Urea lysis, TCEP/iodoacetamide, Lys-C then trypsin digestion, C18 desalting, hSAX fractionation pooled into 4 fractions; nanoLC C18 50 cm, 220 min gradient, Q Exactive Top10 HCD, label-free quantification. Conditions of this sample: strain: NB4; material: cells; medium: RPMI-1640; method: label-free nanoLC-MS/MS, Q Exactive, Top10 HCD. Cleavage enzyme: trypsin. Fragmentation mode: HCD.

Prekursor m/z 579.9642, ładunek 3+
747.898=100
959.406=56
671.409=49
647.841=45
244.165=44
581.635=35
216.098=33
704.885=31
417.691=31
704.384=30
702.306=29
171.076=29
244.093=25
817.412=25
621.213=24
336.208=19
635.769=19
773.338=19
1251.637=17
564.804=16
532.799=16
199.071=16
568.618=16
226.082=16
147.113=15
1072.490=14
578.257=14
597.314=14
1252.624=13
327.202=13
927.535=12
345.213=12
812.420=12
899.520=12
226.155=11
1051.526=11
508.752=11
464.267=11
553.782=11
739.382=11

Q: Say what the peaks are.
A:
mz,ion
147.11,y1
216.10,a2
226.08,b2-H2O
226.16,y2-H2O
244.09,b2
244.17,y2
464.27,y8++
532.80,y9++
597.31,y10++
647.84,y11++
704.38,y12++
704.89,y12++ iso1
739.38,y13-NH3++
747.90,y13++
812.42,y14++

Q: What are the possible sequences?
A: NESLTEHPRSTELPK (confident)

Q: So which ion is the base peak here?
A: m/z 747.898 is assigned as y13++, that is, the last 13 residues (SLTEHPRSTELPK), charge 2+.

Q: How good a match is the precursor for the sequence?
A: The calculated value is m/z 579.9637, and the resulting error is +0.8 ppm.

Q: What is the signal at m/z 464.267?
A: You are looking at y8++ at m/z 464.267, which corresponds to the last 8 residues (PRSTELPK), charge 2+.

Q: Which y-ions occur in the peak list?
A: y1, y2, y8, y9, y10, y11, y12, y13 and y14.